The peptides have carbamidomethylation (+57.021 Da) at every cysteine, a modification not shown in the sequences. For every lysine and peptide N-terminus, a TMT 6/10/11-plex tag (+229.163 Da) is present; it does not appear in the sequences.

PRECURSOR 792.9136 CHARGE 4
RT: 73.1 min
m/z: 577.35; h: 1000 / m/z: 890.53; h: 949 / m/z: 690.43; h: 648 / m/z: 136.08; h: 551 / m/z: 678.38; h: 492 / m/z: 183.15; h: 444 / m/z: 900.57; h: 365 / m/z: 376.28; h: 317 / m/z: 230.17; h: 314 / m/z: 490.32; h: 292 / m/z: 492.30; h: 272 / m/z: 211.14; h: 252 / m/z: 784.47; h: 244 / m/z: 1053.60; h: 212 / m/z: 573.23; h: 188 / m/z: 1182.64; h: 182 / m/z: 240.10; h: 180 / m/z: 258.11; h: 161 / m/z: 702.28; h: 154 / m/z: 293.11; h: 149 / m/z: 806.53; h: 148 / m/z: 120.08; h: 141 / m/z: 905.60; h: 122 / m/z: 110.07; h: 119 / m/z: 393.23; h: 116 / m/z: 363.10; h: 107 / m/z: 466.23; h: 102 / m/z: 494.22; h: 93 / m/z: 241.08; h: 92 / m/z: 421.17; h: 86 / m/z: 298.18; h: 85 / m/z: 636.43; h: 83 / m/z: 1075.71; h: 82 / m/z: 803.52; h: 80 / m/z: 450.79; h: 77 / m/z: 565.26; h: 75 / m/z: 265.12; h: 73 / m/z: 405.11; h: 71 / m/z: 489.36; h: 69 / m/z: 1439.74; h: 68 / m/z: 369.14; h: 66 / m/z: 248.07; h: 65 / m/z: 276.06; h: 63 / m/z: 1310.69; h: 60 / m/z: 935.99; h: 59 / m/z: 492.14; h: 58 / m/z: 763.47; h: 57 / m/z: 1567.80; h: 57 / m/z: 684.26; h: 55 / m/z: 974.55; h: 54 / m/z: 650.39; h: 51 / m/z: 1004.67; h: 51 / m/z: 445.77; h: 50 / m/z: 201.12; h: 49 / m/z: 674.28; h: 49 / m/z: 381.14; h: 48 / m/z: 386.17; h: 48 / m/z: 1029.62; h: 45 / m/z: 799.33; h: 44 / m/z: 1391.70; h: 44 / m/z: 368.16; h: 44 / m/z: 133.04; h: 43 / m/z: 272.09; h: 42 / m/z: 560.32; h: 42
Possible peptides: {"YVWLVYEQEQPLSCDEPILSNK": "secure"}
PTMs: only the fixed ones; Monoisotopic mass: 3167.6255 Da; Mass error: -0.1 ppm; Matched intensity: 81%; Bond coverage: 17 of 21; Protein match: Phosphatidylethanolamine-binding protein 1 (Pebp1, P70296); Species: Mus musculus; Measured neutral mass: 3167.625 Da; Residues the ladder does not order: L4-V5, P11-L12, S13-D15
Peak labels:
m/z: 577.35; h: 1000; assignment: y3 / m/z: 890.53; h: 949; assignment: b5 / m/z: 690.43; h: 648; assignment: y4 / m/z: 136.08; h: 551; assignment: immonium Y / m/z: 678.38; h: 492; assignment: b3 / m/z: 183.15; h: 444; assignment: int. PL-CO / m/z: 900.57; h: 365; assignment: y6 / m/z: 376.28; h: 317; assignment: y1 / m/z: 230.17; h: 314; assignment: tag ion / m/z: 490.32; h: 292; assignment: y2 / m/z: 492.30; h: 272; assignment: b2 / m/z: 211.14; h: 252; assignment: int. PL / m/z: 784.47; h: 244; assignment: ? / m/z: 1053.60; h: 212; assignment: b6 / m/z: 573.23; h: 188; assignment: int. PLSCD / m/z: 1182.64; h: 182; assignment: b7 / m/z: 240.10; h: 180; assignment: int. EQ-H2O / m/z: 258.11; h: 161; assignment: int. EQ / m/z: 702.28; h: 154; assignment: int. PLSCDE / m/z: 293.11; h: 149; assignment: int. YE / m/z: 806.53; h: 148; assignment: ? / m/z: 120.08; h: 141; assignment: ? / m/z: 905.60; h: 122; assignment: ? / m/z: 110.07; h: 119; assignment: ? / m/z: 393.23; h: 116; assignment: b1 / m/z: 363.10; h: 107; assignment: int. SCD / m/z: 466.23; h: 102; assignment: ? / m/z: 494.22; h: 93; assignment: ? / m/z: 241.08; h: 92; assignment: ? / m/z: 421.17; h: 86; assignment: int. YEQ / m/z: 298.18; h: 85; assignment: int. PLS / m/z: 636.43; h: 83; assignment: ? / m/z: 1075.71; h: 82; assignment: ? / m/z: 803.52; h: 80; assignment: y5 / m/z: 450.79; h: 77; assignment: y6++ / m/z: 565.26; h: 75; assignment: ? / m/z: 265.12; h: 73; assignment: int. YE-CO / m/z: 405.11; h: 71; assignment: int. CDE / m/z: 489.36; h: 69; assignment: ? / m/z: 1439.74; h: 68; assignment: b9 / m/z: 369.14; h: 66; assignment: ? / m/z: 248.07; h: 65; assignment: int. SC / m/z: 276.06; h: 63; assignment: int. CD / m/z: 1310.69; h: 60; assignment: b8 / m/z: 935.99; h: 59; assignment: ? / m/z: 492.14; h: 58; assignment: int. SCDE / m/z: 763.47; h: 57; assignment: ? / m/z: 1567.80; h: 57; assignment: b10 / m/z: 684.26; h: 55; assignment: ? / m/z: 974.55; h: 54; assignment: ? / m/z: 650.39; h: 51; assignment: a3 / m/z: 1004.67; h: 51; assignment: ? / m/z: 445.77; h: 50; assignment: ? / m/z: 201.12; h: 49; assignment: int. LS / m/z: 674.28; h: 49; assignment: ? / m/z: 381.14; h: 48; assignment: ? / m/z: 386.17; h: 48; assignment: int. QEQ / m/z: 1029.62; h: 45; assignment: y7 / m/z: 799.33; h: 44; assignment: ? / m/z: 1391.70; h: 44; assignment: y10 / m/z: 368.16; h: 44; assignment: int. QEQ-H2O / m/z: 133.04; h: 43; assignment: immonium C(cam) / m/z: 272.09; h: 42; assignment: ? / m/z: 560.32; h: 42; assignment: y3-NH3

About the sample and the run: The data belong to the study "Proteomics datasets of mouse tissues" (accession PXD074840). Sample organism: Mus musculus. Sample details: strain: C57BL/6N; sex: male and female mixed in TMT set. Protein digestion was performed with trypsin. Spectra from Orbitrap Exploris 240, fragmentation method HCD.